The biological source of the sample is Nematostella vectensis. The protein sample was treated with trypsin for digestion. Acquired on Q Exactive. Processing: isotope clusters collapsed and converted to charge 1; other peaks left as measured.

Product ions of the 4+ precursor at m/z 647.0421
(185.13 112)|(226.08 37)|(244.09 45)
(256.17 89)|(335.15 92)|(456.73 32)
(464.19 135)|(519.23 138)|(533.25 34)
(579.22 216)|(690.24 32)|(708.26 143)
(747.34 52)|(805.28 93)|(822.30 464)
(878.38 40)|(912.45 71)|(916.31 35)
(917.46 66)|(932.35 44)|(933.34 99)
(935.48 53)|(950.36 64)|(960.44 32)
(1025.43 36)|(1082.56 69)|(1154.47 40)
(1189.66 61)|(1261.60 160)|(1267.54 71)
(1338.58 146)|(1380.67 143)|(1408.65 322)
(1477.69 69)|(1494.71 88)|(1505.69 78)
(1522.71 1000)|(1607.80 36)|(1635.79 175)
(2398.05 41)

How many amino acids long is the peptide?
It contains 21 residues.

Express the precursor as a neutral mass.
From (m/z − 1.00728) × 4 we get 2584.139 Da.

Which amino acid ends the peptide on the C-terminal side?
Arginine, written R.

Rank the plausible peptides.
LAALEYHHPDNFNIQNEDEC(cam)R
Reliability: 99%
Alternative assignments: none

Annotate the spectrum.
y2: 335.15
y3: 464.19
y4: 579.22
y5: 708.26
y6: 822.30
y7: 950.36
b2: 185.13
b3: 256.17
b11: 1261.60
b12: 1408.65
b13: 1522.71
b14: 1635.79
y5-H2O: 690.24
y6-NH3: 805.28
y7-H2O: 932.35
y7-NH3: 933.34
b8-H2O: 917.46
b13-NH3: 1505.69
a12: 1380.67
a13: 1494.71
a14: 1607.80
int(NE-H2O): 226.08
int(NE): 244.09

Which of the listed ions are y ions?
y2, y3, y4, y5, y6 and y7.

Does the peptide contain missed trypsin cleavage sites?
None present.

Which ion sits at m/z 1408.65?
The identity of the m/z 1408.65 peak is b12: the first 12 residues (LAALEYHHPDNF), charge 1+.